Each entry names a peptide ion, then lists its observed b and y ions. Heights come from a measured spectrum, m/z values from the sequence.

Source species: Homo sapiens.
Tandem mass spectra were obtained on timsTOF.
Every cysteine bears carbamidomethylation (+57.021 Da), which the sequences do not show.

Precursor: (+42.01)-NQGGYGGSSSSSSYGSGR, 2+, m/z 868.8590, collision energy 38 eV
232.140: 24.6 y2
285.119: 24.6 b2
319.172: 18.2 y3
342.141: 25.6 b3
376.194: 37.5 y4
399.162: 64.6 b4
539.257: 42.8 y5
562.226: 100.0 b5
619.247: 21.1 b6
626.289: 16.5 y6
676.269: 45.6 b7
713.321: 44.2 y7
763.301: 13.3 b8
800.353: 16.1 y8
850.333: 20.7 b9
887.385: 38.3 y9
937.365: 14.7 b10
974.417: 16.1 y10
1061.449: 22.5 y11
1111.429: 33.0 b12
1118.471: 27.4 y12
1175.492: 18.2 y13
1198.461: 14.7 b13
1338.556: 14.0 y14
1361.524: 34.4 b14
1395.577: 16.5 y15
1452.599: 13.0 y16

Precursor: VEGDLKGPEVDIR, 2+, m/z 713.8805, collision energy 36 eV
286.140: 50.3 b3
288.203: 59.0 y2
401.167: 63.3 b4
403.230: 58.4 y3
502.298: 49.1 y4
514.251: 21.1 b5
642.346: 32.3 b6
699.367: 78.9 b7
728.394: 74.5 y6
785.415: 100.0 y7
913.510: 73.3 y8
925.463: 19.3 b9
1024.531: 22.4 b10
1026.594: 43.5 y9
1139.558: 42.8 b11
1141.621: 26.1 y10
1198.643: 51.6 y11
1252.642: 23.0 b12

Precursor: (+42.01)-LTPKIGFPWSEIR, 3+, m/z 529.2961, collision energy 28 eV
288.203: 36.7 y2
394.208: 100.0 y6++
417.246: 28.2 y3
504.278: 37.5 y4
585.321: 22.4 b10++
652.403: 25.3 b6
665.369: 53.1 y11++
690.357: 29.0 y5
715.893: 45.7 y12++
787.410: 29.0 y6
799.471: 60.8 b7
934.478: 15.1 y7
991.500: 40.8 y8
1104.584: 24.9 y9

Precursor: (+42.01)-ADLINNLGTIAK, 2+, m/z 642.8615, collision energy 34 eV
229.082: 62.6 b2
331.234: 29.9 y3
342.166: 100.0 b3
432.282: 36.6 y4
455.250: 11.0 b4
489.303: 63.3 y5
569.293: 32.7 b5
602.387: 29.5 y6
683.336: 19.9 b6
716.430: 51.3 y7
796.420: 23.8 b7
830.473: 81.8 y8
853.441: 23.8 b8
943.557: 83.3 y9
1056.641: 25.3 y10
1171.668: 51.3 y11

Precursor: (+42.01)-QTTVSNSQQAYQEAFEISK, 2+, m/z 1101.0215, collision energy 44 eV
347.229: 100.0 y3
373.172: 68.8 b3
472.240: 35.2 b4
476.271: 61.6 y4
559.272: 38.4 b5
623.340: 63.2 y5
673.315: 44.0 b6
694.377: 68.0 y6
760.347: 43.2 b7
823.420: 51.2 y7
951.478: 92.0 y8
1016.464: 83.2 b9
1087.501: 45.6 b10
1114.542: 26.4 y9
1185.579: 48.8 y10
1250.565: 41.6 b11
1528.728: 28.0 y13

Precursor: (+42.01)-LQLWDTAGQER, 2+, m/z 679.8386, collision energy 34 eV
284.160: 60.5 b2
304.162: 13.3 y2
397.245: 29.7 b3
432.220: 27.5 y3
489.242: 24.3 y4
560.279: 20.9 y5
583.324: 15.7 b4
661.326: 42.0 y6
698.351: 11.2 b5
776.353: 50.8 y7
799.398: 7.4 b6
927.457: 10.6 b8
962.433: 100.0 y8
1055.516: 7.0 b9
1075.517: 58.8 y9
1184.558: 15.3 b10
1203.575: 7.0 y10

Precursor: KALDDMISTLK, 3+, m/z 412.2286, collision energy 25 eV
260.197: 68.7 y2
281.184: 67.7 y5++
428.250: 36.4 b4
448.277: 100.0 y4
543.277: 43.6 b5
561.361: 30.2 y5
674.318: 40.5 b6
692.401: 42.0 y6
787.402: 39.5 b7

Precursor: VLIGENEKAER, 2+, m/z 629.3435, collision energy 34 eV
375.199: 81.3 y3
503.294: 42.8 y4
746.379: 35.2 y6
875.422: 75.8 y7
932.443: 100.0 y8
1045.527: 42.8 y9
1158.611: 37.4 y10

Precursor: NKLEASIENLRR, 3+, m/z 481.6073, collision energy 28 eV
243.140: 16.9 b4++
243.145: 4.9 b2
344.198: 13.3 y5++
356.229: 6.5 b3
444.257: 43.8 y7++
444.304: 9.9 y3
479.775: 13.3 y8++
485.272: 4.1 b4
544.296: 100.0 y9++
556.309: 4.3 b5
558.347: 10.7 y4
600.838: 65.1 y10++
634.852: 9.7 b11++
643.341: 17.0 b6
664.886: 17.5 y11++
687.390: 10.5 y5
800.474: 10.2 y6
887.506: 5.7 y7
958.543: 6.7 y8

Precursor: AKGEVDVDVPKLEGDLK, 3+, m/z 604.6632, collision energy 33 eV
200.139: 38.3 b2
257.161: 48.0 b3
260.197: 76.0 y2
337.690: 41.7 y6++
350.187: 64.6 b7++
386.203: 57.1 b4
407.701: 93.2 b8++
432.245: 28.6 y4
450.263: 84.6 y8++
485.272: 52.6 b5
499.798: 80.6 y9++
505.761: 64.6 b10++
557.311: 21.1 y10++
561.288: 45.7 y5
569.809: 58.3 b11++
600.299: 38.9 b6
606.845: 81.2 y11++
664.359: 59.4 y12++
674.372: 82.3 y6
690.872: 47.4 b13++
699.367: 26.3 b7
713.893: 48.6 y13++
776.896: 99.4 b15++
778.414: 96.6 y14++
802.467: 34.3 y7
806.925: 66.3 y15++
814.394: 85.2 b8
870.973: 48.0 y16++
899.520: 100.0 y8
913.463: 71.4 b9
998.588: 34.3 y9
1010.515: 34.3 b10
1113.615: 52.0 y10
1212.683: 22.9 y11
1327.710: 22.9 y12
1426.779: 32.0 y13

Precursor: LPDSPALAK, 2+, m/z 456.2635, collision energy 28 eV
326.171: 18.6 b3
331.234: 16.2 y3
402.271: 8.1 y4
413.203: 13.9 b4
499.324: 11.7 y5
510.256: 19.5 b5
581.293: 28.1 b6
586.356: 17.3 y6
694.377: 5.4 b7
701.383: 100.0 y7
765.414: 7.1 b8
798.436: 43.8 y8